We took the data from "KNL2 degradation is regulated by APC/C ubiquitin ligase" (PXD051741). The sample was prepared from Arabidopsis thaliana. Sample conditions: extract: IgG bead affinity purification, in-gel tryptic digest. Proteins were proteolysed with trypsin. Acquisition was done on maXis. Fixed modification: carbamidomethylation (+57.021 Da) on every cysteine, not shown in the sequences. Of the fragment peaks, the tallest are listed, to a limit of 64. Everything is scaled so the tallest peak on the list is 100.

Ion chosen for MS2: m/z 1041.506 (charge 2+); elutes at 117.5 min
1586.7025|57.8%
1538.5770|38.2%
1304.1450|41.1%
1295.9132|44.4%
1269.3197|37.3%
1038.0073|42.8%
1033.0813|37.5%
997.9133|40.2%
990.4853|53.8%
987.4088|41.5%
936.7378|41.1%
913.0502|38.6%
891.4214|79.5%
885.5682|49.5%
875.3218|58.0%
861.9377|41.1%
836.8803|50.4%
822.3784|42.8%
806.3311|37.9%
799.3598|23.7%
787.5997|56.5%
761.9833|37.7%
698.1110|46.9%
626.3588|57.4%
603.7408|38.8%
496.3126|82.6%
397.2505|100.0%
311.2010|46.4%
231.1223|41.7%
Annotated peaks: y8 = 822.38, y16 = 1586.70, b4 = 397.25, b5 = 496.31
Top candidate: VPTVVESSSSSTVEASTSAEK - 60%